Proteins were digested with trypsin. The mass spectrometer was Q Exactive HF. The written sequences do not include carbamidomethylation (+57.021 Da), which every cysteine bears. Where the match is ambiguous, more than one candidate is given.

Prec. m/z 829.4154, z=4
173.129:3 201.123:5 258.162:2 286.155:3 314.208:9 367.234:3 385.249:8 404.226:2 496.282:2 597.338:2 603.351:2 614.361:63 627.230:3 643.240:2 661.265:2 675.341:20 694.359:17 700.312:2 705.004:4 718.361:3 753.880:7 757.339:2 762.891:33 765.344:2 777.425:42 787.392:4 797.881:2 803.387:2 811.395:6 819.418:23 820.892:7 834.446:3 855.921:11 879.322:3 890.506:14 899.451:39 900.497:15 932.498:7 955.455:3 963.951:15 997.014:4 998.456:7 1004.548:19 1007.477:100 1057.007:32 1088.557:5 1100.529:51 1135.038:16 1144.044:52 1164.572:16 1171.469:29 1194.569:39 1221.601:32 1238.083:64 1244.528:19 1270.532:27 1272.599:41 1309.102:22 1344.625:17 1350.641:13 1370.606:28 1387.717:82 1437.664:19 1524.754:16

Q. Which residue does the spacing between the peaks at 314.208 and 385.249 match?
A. The step is 71.041; alanine (A) has residue mass 71.037 and matches it.

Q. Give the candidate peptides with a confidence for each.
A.
* SILAIEAAASTSSVSESADHPTTSTPKPSSTQR | 99%

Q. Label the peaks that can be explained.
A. a2 (173.129) | b2 (201.123) | y2-NH3 (286.155) | b3 (314.208) | b4-H2O (367.234) | b4 (385.249) | y3 (404.226) | y6 (675.341) | y13++ (694.359) | y20+++ (705.004) | y14-H2O++ (753.880) | y14++ (762.891) | y15-H2O++ (811.395) | y16++ (855.921) | y17++ (899.451) | y8 (900.497) | b20-H2O++ (955.455) | y18++ (963.951) | y19-H2O++ (998.456) | y19++ (1007.477) | y20++ (1057.007) | y10 (1088.557) | y21++ (1100.529) | y22-H2O++ (1135.038) | y22++ (1144.044) | y23++ (1194.569) | y24++ (1238.083) | y26++ (1309.102) | y27++ (1344.625) | y13 (1387.717) | y14 (1524.754)

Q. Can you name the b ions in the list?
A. b2, b3 and b4.